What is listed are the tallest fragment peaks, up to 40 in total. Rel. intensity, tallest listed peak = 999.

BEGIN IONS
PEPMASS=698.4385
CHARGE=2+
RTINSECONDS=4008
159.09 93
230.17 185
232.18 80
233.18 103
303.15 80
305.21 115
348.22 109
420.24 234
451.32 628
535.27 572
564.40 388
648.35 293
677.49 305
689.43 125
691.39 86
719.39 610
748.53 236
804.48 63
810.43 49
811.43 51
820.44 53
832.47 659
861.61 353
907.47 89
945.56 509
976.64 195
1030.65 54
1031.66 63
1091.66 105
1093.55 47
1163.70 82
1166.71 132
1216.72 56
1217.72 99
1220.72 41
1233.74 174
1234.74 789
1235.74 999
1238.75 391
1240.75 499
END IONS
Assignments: whole tag = 305.21, b1 = 420.24, y1 = 451.32, b2 = 535.27, y2 = 564.40, b3 = 648.35, y3 = 677.49, parent-H2O++ = 689.43, a4 = 691.39, b4 = 719.39, y4 = 748.53, a5 = 804.48, b5 = 832.47, y5 = 861.61, b6 = 945.56, y6 = 976.64
Best match: [TMTpro]-DDLALLK[TMTpro] (80%); or [TMTpro]-DDIALLK[TMTpro] (10%); or [TMTpro]-DDIAILK[TMTpro] (10%)
The sequence fits with Ile and with Leu.

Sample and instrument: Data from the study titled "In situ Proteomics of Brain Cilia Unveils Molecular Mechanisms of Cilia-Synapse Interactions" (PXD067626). This sample is of Mus musculus origin. Sample details: extract: streptavidin-enriched biotinylated proteins; fraction: fraction 5. The proteins underwent trypsin digestion. Fragmented using HCD.